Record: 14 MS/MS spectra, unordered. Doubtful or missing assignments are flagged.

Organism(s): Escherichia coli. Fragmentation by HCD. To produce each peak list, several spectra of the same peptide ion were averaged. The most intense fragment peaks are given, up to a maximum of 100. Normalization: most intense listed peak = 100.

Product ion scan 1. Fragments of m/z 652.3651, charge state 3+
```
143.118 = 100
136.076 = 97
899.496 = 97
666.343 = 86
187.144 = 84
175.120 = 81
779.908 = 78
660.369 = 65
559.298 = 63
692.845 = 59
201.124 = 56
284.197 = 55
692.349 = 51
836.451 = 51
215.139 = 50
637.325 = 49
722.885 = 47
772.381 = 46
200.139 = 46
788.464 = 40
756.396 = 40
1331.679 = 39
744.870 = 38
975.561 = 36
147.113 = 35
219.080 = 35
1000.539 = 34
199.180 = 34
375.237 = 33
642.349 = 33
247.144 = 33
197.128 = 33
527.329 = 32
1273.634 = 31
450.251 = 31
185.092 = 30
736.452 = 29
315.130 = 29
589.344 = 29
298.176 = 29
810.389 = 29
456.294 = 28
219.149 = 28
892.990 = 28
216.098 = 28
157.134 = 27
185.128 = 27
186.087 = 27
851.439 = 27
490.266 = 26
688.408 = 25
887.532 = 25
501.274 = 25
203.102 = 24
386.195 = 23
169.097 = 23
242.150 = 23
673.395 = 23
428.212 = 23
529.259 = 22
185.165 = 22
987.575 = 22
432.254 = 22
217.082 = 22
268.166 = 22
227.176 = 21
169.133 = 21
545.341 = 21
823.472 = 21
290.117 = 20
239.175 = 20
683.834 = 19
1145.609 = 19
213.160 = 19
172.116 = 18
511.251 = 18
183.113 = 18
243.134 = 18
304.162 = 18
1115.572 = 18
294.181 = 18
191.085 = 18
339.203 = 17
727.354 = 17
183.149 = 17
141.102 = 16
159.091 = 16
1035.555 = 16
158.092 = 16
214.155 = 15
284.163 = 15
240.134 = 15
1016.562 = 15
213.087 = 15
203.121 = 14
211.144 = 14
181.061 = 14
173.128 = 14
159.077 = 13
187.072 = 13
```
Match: VALLNIGEEEVKGLDSIR [0.99]
Modified residues: none | Chemical formula: C85H147N23O29
Identified fragments:
175.120 → y1
375.237 → y3
490.266 → y4
660.369 → y6
788.464 → y7
887.532 → y8
1145.609 → y10
1331.679 → y12
666.343 → y12(2+)
722.885 → y13(2+)
779.908 → y14(2+)
836.451 → y15(2+)
892.990 → y16(2+)
284.197 → b3
158.092 → y1-NH3
143.118 → a2

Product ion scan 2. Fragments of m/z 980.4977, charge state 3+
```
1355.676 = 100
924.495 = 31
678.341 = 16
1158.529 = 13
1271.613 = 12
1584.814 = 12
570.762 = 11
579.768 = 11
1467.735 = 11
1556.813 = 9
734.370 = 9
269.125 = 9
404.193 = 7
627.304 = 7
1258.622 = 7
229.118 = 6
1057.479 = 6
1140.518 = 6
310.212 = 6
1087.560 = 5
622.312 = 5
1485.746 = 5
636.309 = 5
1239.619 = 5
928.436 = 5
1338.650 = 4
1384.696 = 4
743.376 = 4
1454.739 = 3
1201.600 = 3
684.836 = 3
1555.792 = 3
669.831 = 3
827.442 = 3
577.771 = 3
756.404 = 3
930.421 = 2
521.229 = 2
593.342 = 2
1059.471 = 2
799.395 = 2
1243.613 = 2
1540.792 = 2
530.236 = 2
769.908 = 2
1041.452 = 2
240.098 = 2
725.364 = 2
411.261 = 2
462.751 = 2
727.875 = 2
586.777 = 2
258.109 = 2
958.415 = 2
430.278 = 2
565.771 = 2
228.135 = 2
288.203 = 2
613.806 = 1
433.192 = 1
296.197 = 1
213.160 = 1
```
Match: VEGEERVEETLLTVPGNYPAYYAAIR [0.99]
Modified residues: none | Chemical formula: C132H203N33O43
Identified fragments:
288.203 → y2
430.278 → y4
593.342 → y5
756.404 → y6
827.442 → y7
924.495 → y8
462.751 → y8(2+)
1087.560 → y9
1201.600 → y10
1258.622 → y11
1355.676 → y12
678.341 → y12(2+)
1454.739 → y13
727.875 → y13(2+)
1555.792 → y14
229.118 → b2
799.395 → b7
928.436 → b8
1057.479 → b9
1158.529 → b10
579.768 → b10(2+)
1271.613 → b11
636.309 → b11(2+)
1384.696 → b12
1485.746 → b13
743.376 → b13(2+)
1584.814 → b14
1338.650 → y12-NH3
669.831 → y12-NH3(2+)
1140.518 → b10-H2O
570.762 → b10-H2O(2+)
627.304 → b11-H2O(2+)
1467.735 → b13-H2O
734.370 → b13-H2O(2+)
1243.613 → a11
1556.813 → a14
269.125 → internal-PGN
411.261 → internal-LTVP

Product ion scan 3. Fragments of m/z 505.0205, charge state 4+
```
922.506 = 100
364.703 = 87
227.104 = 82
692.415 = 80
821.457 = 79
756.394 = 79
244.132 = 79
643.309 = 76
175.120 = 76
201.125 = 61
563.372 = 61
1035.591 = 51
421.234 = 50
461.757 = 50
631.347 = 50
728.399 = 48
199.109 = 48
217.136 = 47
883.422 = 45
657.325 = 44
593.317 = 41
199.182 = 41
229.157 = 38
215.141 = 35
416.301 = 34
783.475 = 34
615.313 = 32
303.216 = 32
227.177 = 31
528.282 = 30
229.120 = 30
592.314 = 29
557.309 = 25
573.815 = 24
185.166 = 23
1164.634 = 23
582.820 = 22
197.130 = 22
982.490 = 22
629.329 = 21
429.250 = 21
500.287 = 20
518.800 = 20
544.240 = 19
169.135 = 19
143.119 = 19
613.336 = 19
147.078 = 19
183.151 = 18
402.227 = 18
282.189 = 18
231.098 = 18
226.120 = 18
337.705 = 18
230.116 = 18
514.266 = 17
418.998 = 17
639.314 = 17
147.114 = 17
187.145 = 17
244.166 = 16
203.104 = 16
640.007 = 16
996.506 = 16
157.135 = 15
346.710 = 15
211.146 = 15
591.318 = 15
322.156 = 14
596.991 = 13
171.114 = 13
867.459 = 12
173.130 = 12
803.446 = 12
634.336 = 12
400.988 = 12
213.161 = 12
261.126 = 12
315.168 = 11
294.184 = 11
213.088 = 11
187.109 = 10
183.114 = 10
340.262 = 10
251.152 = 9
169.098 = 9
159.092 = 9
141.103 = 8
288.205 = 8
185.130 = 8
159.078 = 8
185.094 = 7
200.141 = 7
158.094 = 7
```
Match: VEERELPELTEEFIKR [0.99]
Modified residues: none | Chemical formula: C89H145N23O30
Identified fragments:
175.120 → y1
303.216 → y2
416.301 → y3
563.372 → y4
282.189 → y4(2+)
692.415 → y5
346.710 → y5(2+)
821.457 → y6
922.506 → y7
461.757 → y7(2+)
1035.591 → y8
1164.634 → y9
582.820 → y9(2+)
631.347 → y10(2+)
421.234 → y10(3+)
596.991 → y14(3+)
640.007 → y15(3+)
229.120 → b2
514.266 → b4
643.309 → b5
322.156 → b5(2+)
756.394 → b6
982.490 → b8
158.094 → y1-NH3
200.141 → y3-NH3(2+)
337.705 → y5-H2O(2+)
803.446 → y6-H2O
402.227 → y6-H2O(2+)
573.815 → y9-H2O(2+)
201.125 → a2
615.313 → a5
728.399 → a6
183.151 → internal-LP-CO
187.145 → internal-LT-CO
197.130 → internal-LT-H2O
199.109 → internal-PE-CO
203.104 → internal-TE-CO
211.146 → internal-LP
213.088 → internal-TE-H2O
215.141 → internal-LT
227.104 → internal-PE
231.098 → internal-TE
528.282 → internal-EREL
544.240 → internal-EERE

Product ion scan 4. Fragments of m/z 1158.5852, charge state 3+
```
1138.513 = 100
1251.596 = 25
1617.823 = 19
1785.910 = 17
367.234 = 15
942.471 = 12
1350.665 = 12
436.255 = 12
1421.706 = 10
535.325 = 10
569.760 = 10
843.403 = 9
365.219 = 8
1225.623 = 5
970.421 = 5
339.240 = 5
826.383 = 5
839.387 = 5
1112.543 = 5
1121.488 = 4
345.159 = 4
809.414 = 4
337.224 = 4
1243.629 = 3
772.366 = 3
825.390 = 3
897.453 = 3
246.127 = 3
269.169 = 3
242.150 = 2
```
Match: VAAGMANDLVSTIC[Carbamidomethyl]LATPAPVAVLPAMNQQMYR [0.90]
Modified residues: carbamidomethylation on C14 | Chemical formula: C150H249N41O45S4
Identified fragments:
839.387 → y6
970.421 → y7
1138.513 → y9
569.760 → y9(2+)
1251.596 → y10
1350.665 → y11
1421.706 → y12
1617.823 → y14
809.414 → y14(2+)
242.150 → b3
843.403 → b9
942.471 → b10
1243.629 → b13
1121.488 → y9-NH3
825.390 → b9-H2O
826.383 → b9-NH3
1112.543 → b12-H2O
1225.623 → b13-H2O
345.159 → internal-C[Carbamidomethyl]LA
365.219 → internal-PAPV
367.234 → internal-PVAV
436.255 → internal-PAPVA
535.325 → internal-PAPVAV

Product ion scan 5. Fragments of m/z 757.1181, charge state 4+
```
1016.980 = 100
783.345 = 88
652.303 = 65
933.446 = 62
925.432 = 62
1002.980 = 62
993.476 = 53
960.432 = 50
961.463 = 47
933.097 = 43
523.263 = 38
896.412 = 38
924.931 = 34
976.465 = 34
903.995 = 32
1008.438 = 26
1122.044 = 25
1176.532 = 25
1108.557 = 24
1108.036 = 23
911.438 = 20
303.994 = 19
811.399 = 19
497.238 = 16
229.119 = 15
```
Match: VEGMLRDYPDTQATRDALPLMENAYR [0.90]
Modified residues: none | Chemical formula: C129H205N37O43S2
Identified fragments:
523.263 → y4
652.303 → y5
783.345 → y6
896.412 → y7
993.476 → y8
497.238 → y8(2+)
925.432 → y16(2+)
933.097 → y24(3+)
229.119 → b2
1176.532 → b10
924.931 → b16(2+)
960.432 → b17(2+)
1016.980 → b18(2+)
1122.044 → b20(2+)
976.465 → y8-NH3
1008.438 → b18-NH3(2+)
933.446 → y24(3+) isotope

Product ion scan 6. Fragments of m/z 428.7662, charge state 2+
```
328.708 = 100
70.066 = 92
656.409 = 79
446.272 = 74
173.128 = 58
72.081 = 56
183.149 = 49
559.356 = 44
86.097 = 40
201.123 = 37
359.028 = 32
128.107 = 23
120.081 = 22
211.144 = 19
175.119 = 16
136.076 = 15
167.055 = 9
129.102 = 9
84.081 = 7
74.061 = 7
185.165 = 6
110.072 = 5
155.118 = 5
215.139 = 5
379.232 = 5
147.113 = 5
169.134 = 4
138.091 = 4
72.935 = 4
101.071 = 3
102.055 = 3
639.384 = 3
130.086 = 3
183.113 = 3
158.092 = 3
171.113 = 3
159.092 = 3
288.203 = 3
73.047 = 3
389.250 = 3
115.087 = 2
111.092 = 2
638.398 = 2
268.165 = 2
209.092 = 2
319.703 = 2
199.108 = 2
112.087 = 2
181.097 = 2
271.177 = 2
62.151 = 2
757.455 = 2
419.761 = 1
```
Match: VTPLGTLR [0.99]
Modified residues: none | Chemical formula: C38H69N11O11
Identified fragments:
175.119 → y1
288.203 → y2
389.250 → y3
446.272 → y4
559.356 → y5
656.409 → y6
328.708 → y6(2+)
757.455 → y7
379.232 → y7(2+)
201.123 → b2
158.092 → y1-NH3
271.177 → y2-NH3
638.398 → y6-H2O
639.384 → y6-NH3
319.703 → y6-H2O(2+)
183.113 → b2-H2O
173.128 → a2
419.761 → prec-H2O(2+)
171.113 → internal-LG
181.097 → internal-TP-H2O
183.149 → internal-PL-CO
199.108 → internal-TP
211.144 → internal-PL
215.139 → internal-TL
268.165 → internal-PLG
70.066 → Imm-P
72.081 → Imm-V
74.061 → Imm-T
86.097 → Imm-L/I
112.087 → Imm-R-NH3

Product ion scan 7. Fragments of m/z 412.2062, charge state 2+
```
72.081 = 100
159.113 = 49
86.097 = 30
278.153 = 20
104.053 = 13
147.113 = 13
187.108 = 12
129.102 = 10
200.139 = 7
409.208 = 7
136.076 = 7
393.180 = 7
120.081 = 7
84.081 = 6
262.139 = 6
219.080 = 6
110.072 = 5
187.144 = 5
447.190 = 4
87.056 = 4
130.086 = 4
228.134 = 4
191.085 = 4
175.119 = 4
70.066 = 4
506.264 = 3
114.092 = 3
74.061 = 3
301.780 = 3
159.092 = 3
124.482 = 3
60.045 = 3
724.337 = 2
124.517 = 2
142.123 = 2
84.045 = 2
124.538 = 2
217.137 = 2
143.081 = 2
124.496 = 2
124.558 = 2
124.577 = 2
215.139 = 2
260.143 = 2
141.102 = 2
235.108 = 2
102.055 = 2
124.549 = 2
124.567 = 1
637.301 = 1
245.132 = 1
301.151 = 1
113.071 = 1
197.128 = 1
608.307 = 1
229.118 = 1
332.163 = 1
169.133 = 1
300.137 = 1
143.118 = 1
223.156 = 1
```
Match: VSMLDMK [0.99]
Modified residues: none | Chemical formula: C34H62N8O11S2
Identified fragments:
147.113 → y1
278.153 → y2
393.180 → y3
506.264 → y4
637.301 → y5
724.337 → y6
187.108 → b2
129.102 → y1-H2O
130.086 → y1-NH3
260.143 → y2-H2O
300.137 → b3-H2O
159.113 → a2
191.085 → internal-SM-CO
217.137 → internal-ML-CO
219.080 → internal-SM
229.118 → internal-LD
245.132 → internal-ML
332.163 → internal-SML
447.190 → internal-SMLD
60.045 → Imm-S
72.081 → Imm-V
84.081 → Imm-K-NH3
86.097 → Imm-L/I
104.053 → Imm-M

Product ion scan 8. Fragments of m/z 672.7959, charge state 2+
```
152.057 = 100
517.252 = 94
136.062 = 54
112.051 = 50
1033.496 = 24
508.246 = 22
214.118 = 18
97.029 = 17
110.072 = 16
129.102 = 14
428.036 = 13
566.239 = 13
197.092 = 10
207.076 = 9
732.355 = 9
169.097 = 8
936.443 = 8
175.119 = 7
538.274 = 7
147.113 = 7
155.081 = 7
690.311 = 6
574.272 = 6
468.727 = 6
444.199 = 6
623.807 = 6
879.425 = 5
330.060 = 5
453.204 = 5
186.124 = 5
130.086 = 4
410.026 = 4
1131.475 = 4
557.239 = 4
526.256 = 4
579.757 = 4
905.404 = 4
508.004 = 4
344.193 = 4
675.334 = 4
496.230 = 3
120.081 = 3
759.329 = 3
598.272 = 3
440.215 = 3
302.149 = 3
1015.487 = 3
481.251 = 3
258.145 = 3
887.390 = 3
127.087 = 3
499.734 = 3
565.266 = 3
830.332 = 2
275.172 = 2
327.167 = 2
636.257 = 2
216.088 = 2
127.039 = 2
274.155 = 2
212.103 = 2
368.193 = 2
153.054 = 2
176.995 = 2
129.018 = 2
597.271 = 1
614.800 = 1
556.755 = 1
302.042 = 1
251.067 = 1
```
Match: VNPGFGHGH[Phospho]SQK [0.99]
Modified residues: phosphorylation on H9 | Chemical formula: C55H82N19O19P
Identified fragments:
147.113 → y1
275.172 → y2
830.332 → y7
1131.475 → y10
566.239 → y10(2+)
214.118 → b2
368.193 → b4
129.102 → y1-H2O
130.086 → y1-NH3
258.145 → y2-NH3
344.193 → y3-H2O
557.239 → y10-H2O(2+)
197.092 → b2-NH3
186.124 → a2
623.807 → prec-H3PO4(2+)
110.072 → Imm-H
120.081 → Imm-F

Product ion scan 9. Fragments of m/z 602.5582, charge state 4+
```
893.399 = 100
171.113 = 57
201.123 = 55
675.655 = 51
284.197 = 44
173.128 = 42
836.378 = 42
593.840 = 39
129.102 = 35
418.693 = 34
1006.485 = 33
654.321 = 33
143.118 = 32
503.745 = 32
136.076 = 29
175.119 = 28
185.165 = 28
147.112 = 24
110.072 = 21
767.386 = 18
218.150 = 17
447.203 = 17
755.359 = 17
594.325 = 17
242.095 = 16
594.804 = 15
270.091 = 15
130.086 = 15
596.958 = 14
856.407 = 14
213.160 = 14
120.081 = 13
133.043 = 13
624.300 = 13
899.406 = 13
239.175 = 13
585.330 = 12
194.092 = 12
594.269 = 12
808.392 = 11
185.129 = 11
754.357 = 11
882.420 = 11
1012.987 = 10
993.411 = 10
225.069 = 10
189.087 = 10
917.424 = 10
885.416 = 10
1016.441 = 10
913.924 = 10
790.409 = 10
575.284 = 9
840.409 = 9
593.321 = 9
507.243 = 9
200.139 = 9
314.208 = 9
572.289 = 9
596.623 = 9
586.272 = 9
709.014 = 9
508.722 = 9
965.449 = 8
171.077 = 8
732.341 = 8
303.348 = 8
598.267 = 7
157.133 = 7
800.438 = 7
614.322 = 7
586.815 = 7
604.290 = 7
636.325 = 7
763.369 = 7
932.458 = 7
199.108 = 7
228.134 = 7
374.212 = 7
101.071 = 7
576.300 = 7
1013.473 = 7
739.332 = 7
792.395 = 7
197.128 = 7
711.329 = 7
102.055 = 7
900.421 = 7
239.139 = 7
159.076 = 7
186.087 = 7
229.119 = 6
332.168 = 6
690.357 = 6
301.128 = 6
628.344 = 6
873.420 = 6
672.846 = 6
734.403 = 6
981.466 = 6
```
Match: VALVPTM[Oxidation]GNLHDGHM[Oxidation]KLVDEAK [0.90]
Modified residues: oxidation on M7 and oxidation on M15 | Chemical formula: C103H171N29O33S2
Identified fragments:
147.112 → y1
218.150 → y2
572.289 → y10(2+)
840.409 → y15(2+)
913.924 → y16(2+)
1012.987 → y18(2+)
675.655 → y18(3+)
171.113 → b2
284.197 → b3
129.102 → y1-H2O
130.086 → y1-NH3
200.139 → y2-H2O
201.123 → y2-NH3
932.458 → y8-NH3
624.300 → b12-NH3(2+)
143.118 → a2
102.055 → Imm-E
110.072 → Imm-H
1013.473 → y18(2+) isotope

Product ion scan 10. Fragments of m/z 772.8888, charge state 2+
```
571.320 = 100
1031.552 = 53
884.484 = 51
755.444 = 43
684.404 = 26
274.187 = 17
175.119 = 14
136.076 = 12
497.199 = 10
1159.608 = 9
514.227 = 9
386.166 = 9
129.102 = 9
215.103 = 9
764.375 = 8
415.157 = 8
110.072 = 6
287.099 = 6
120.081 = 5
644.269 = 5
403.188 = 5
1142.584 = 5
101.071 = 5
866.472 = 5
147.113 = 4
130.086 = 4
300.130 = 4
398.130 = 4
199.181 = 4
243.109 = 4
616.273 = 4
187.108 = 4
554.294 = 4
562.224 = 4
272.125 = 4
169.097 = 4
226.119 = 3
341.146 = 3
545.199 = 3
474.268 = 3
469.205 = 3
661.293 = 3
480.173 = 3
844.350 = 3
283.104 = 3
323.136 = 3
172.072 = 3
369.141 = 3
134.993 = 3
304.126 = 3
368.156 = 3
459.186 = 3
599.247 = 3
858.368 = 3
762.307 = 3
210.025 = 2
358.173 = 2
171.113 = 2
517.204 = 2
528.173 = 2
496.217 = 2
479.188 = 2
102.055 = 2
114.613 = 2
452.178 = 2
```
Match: VDGNQFEALPAEVR [0.99]
Modified residues: none | Chemical formula: C67H105N19O23
Identified fragments:
175.119 → y1
274.187 → y2
474.268 → y4
571.320 → y5
684.404 → y6
755.444 → y7
884.484 → y8
1031.552 → y9
1159.608 → y10
215.103 → b2
272.125 → b3
386.166 → b4
514.227 → b5
661.293 → b6
554.294 → y5-NH3
866.472 → y8-H2O
368.156 → b4-H2O
369.141 → b4-NH3
496.217 → b5-H2O
497.199 → b5-NH3
644.269 → b6-NH3
844.350 → b8-NH3
187.108 → a2
358.173 → a4
764.375 → prec-NH3(2+)
169.097 → internal-PA
172.072 → internal-GN
243.109 → internal-NQ
287.099 → internal-DGN
300.130 → internal-GNQ
415.157 → internal-DGNQ
101.071 → Imm-Q
102.055 → Imm-E
120.081 → Imm-F

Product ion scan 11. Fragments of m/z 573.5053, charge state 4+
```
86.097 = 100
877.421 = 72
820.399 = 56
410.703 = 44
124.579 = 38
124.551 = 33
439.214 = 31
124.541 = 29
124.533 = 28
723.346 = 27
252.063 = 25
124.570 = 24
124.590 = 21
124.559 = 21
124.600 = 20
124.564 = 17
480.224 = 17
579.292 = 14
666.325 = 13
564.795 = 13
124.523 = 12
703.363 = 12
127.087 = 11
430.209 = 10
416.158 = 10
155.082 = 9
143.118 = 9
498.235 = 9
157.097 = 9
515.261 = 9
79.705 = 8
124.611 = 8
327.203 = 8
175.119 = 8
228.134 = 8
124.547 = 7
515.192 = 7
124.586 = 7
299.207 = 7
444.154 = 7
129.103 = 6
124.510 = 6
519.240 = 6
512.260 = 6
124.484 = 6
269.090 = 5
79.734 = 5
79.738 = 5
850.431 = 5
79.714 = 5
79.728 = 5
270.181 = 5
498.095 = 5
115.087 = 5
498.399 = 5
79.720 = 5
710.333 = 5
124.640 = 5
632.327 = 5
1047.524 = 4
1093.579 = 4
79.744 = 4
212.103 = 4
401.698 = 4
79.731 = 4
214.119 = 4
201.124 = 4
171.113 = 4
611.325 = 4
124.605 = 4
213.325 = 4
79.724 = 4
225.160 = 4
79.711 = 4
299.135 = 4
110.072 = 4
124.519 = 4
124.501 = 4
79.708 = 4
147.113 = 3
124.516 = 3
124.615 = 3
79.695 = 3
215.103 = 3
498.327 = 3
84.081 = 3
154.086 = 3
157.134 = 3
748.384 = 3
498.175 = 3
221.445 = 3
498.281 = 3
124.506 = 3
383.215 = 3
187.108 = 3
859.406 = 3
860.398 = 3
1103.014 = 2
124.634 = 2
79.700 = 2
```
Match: VDLDGN[Deamidated]PC[Carbamidomethyl]GELDEQHVEHAR [0.90]
Modified residues: deamidation on N6 and carbamidomethylation on C8 | Chemical formula: C93H143N29O37S
Identified fragments:
175.119 → y1
383.215 → y3
512.260 → y4
611.325 → y5
748.384 → y6
710.333 → y12(2+)
215.103 → b2
430.209 → y7-NH3(2+)
187.108 → a2
86.097 → Imm-L/I
110.072 → Imm-H

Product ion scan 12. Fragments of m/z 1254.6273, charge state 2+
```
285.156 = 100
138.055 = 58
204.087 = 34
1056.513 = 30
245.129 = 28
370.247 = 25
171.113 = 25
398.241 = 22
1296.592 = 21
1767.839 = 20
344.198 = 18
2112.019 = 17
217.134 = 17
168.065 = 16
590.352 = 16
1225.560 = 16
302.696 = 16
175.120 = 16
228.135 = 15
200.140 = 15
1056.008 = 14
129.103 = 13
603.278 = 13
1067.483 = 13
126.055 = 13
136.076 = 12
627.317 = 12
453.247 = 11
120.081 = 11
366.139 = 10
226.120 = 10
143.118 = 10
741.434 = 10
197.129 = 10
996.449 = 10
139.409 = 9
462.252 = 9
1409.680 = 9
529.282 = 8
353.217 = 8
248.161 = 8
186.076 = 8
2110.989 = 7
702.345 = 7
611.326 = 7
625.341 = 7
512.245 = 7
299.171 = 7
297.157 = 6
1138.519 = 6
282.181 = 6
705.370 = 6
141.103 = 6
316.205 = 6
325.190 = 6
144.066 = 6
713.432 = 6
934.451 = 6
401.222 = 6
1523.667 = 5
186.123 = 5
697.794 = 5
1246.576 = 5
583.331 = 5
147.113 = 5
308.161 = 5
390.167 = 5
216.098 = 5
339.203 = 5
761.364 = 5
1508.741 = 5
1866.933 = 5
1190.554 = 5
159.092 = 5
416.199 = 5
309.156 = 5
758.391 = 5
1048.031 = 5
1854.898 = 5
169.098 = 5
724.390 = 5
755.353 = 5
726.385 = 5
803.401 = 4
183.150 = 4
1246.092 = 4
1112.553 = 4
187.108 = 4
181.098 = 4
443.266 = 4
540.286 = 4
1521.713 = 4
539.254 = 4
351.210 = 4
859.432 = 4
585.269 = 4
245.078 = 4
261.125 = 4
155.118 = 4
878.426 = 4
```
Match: VANLPFVGSDVLASAAC[Carbamidomethyl]MDKDVTK [0.99]
Modified residues: carbamidomethylation on C17 | Chemical formula: C108H178N28O36S2
Identified fragments:
147.113 → y1
248.161 → y2
462.252 → y4
590.352 → y5
705.370 → y6
996.449 → y8
1067.483 → y9
1138.519 → y10
1225.560 → y11
1296.592 → y12
1409.680 → y13
1508.741 → y14
1767.839 → y17
2110.989 → y20
1056.008 → y20(2+)
1112.553 → y21(2+)
171.113 → b2
285.156 → b3
398.241 → b4
741.434 → b7
129.103 → y1-H2O
625.341 → b6-NH3
724.390 → b7-NH3
143.118 → a2
370.247 → a4
713.432 → a7
299.171 → internal-ANL
325.190 → internal-NLP
344.198 → internal-PFV
401.222 → internal-PFVG
603.278 → internal-PFVGSD
120.081 → Imm-F
1056.513 → y20(2+) isotope
2112.019 → y20 isotope

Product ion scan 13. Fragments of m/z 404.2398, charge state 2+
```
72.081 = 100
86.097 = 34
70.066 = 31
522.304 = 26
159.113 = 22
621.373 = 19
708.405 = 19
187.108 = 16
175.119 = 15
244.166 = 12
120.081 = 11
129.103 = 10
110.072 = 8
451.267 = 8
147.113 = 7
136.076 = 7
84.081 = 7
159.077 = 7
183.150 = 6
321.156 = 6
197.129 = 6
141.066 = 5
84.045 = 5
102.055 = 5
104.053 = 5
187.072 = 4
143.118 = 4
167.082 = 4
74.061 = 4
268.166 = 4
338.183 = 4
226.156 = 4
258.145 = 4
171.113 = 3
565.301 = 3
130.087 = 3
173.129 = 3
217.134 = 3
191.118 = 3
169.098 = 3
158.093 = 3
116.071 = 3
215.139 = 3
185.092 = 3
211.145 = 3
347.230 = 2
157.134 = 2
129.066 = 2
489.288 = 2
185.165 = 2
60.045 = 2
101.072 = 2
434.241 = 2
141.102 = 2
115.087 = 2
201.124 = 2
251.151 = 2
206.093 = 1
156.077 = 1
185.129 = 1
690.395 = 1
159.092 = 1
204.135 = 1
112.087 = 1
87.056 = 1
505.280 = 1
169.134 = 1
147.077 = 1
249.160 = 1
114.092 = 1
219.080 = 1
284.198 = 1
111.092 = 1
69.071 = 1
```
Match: VSVALYR [0.99]
Modified residues: none | Chemical formula: C37H62N10O10
Identified fragments:
175.119 → y1
338.183 → y2
451.267 → y3
522.304 → y4
621.373 → y5
708.405 → y6
187.108 → b2
158.093 → y1-NH3
321.156 → y2-NH3
434.241 → y3-NH3
505.280 → y4-NH3
690.395 → y6-H2O
169.098 → b2-H2O
268.166 → b3-H2O
159.113 → a2
143.118 → internal-VA-CO
157.134 → internal-AL-CO
171.113 → internal-VA
185.129 → internal-AL
258.145 → internal-SVA
284.198 → internal-VAL
60.045 → Imm-S
72.081 → Imm-V
86.097 → Imm-L/I
112.087 → Imm-R-NH3
136.076 → Imm-Y

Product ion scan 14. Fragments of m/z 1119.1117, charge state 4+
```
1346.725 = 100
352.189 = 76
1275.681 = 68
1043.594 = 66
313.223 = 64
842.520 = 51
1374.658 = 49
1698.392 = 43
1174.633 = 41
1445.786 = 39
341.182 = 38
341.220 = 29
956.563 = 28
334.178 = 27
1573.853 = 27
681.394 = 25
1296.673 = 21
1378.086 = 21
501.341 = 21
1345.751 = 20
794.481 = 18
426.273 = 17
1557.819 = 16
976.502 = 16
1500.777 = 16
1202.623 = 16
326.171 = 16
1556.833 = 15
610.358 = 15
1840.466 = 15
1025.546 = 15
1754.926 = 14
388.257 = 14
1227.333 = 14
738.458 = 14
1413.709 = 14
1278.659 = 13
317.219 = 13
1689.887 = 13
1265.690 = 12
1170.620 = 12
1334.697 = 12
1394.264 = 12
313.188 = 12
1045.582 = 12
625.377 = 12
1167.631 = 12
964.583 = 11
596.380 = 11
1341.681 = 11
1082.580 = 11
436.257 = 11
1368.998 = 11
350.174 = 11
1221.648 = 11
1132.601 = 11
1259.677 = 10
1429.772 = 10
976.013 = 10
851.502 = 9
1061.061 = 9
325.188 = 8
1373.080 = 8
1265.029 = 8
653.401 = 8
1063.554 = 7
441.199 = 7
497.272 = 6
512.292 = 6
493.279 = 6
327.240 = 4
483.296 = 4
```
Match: VGALPTAALGILPSVIGQFHQ[Deamidated]QQKETTLQVATMSNPMILAGLK [0.25]; else VGALPTAALGILPSVIGQFHQQ[Deamidated]QKETTLQVATMSNPMILAGLK [0.20]; else VGALPTAALGILPSVIGQFHQQQ[Deamidated]KETTLQVATMSNPMILAGLK [0.20]; else VGALPTAALGILPSVIGQ[Deamidated]FHQQQKETTLQVATMSNPMILAGLK [0.20]
These differ only in where the modification sits.
Identified fragments for the first candidate:
317.219 → y3
388.257 → y4
501.341 → y5
842.520 → y8
956.563 → y9
1043.594 → y10
1174.633 → y11
1275.681 → y12
1346.725 → y13
1445.786 → y14
1573.853 → y15
1334.697 → y24(2+)
1500.777 → y27(2+)
1170.620 → y32(3+)
1840.466 → y34(2+)
1227.333 → y34(3+)
1265.029 → y35(3+)
341.220 → b4
610.358 → b7
681.394 → b8
794.481 → b9
851.502 → b10
964.583 → b11
1394.264 → b27(2+)
1556.833 → y15-NH3
1689.887 → y31-H2O(2+)
313.223 → a4
653.401 → a8
313.188 → internal-AALG
341.182 → internal-PTAA
1557.819 → y15-NH3 isotope